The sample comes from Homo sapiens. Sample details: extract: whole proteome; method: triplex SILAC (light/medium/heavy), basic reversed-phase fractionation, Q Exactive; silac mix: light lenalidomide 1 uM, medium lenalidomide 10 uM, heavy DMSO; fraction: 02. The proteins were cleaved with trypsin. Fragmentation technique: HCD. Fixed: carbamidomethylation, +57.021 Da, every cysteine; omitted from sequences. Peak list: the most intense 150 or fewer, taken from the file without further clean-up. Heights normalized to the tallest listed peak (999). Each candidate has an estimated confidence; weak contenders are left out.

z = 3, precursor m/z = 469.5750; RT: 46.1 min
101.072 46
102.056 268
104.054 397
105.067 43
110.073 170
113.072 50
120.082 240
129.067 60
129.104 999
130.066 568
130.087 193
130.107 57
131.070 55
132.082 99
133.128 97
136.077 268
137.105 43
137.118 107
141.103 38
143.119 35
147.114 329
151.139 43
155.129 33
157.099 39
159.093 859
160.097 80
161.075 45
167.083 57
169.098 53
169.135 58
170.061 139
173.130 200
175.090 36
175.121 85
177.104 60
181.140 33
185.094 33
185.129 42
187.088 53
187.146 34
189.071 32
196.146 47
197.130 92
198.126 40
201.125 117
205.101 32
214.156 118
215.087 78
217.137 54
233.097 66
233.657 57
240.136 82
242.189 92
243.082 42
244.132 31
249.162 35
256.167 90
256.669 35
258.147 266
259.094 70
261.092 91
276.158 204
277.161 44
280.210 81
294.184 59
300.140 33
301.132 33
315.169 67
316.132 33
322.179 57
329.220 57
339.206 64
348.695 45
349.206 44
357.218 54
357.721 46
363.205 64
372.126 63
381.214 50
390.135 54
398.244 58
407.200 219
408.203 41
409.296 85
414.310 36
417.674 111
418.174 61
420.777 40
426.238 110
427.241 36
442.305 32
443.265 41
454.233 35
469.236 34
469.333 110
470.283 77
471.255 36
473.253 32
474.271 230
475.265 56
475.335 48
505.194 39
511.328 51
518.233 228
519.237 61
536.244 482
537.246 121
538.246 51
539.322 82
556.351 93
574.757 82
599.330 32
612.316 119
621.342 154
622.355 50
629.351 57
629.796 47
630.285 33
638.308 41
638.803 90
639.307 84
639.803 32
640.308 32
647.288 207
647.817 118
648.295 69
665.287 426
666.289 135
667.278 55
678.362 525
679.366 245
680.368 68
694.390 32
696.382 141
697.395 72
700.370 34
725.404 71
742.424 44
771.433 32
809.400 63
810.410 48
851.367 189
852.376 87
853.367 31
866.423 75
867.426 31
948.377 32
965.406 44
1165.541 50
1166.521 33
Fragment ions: 147.114 = y1 +K; 276.158 = y2 +E; 407.200 = y3 +M; 536.244 = y4 +E; 665.287 = y5 +E; 851.367 = y6 +W; 965.406 = y7 +N; 242.189 = b2 +IK; 329.220 = b3 +S; 442.305 = b4 +L; 556.351 = b5 +N; 742.424 = b6 +W; 129.104 = y1-18; 130.087 = y1-17; 258.147 = y2-18; 518.233 = y4-18; 417.674 = y6-17(2+); 948.377 = y7-17; 574.757 = y9-17(2+); 638.308 = y10-18(2+); 638.803 = y10-17(2+); 539.322 = b5-17; 725.404 = b6-17; 363.205 = b6-17(2+); 414.310 = a4; 173.130 = internal SL-28; 201.125 = internal SL; 233.097 = internal EM-28; 243.082 = internal EM-18; 259.094 = internal EE; 261.092 = internal EM; 301.132 = internal NW; 315.169 = internal SLN; 316.132 = internal WE; 372.126 = internal EEM-18; 390.135 = internal EEM; 443.265 = internal KSLN; 102.056 = Imm-E; 104.054 = Imm-M; 159.093 = Imm-W; 130.107 = y1-18 M+1; 160.097 = Imm-W M+1; 277.161 = y2 M+1; 408.203 = y3 M+1; 418.174 = y6-17(2+) M+1; 519.237 = y4-18 M+1; 537.246 = y4 M+1; 538.246 = y4 M+2; 639.307 = y10-17(2+) M+1; 639.803 = y10-17(2+) M+2; 640.308 = y10-17(2+) M+3; 666.289 = y5 M+1; 852.376 = y6 M+1
Interpretation: IKSLNWEEMEK
Posterior probability: 99%
Other possibilities: none close
Formula: C62H99N15O20S; Calculated monoisotopic mass: 1405.6912 Da; Precursor error: +8.5 ppm; Backbone bonds with an ion: 9 of 10; Residues the ladder does not order: I1-K2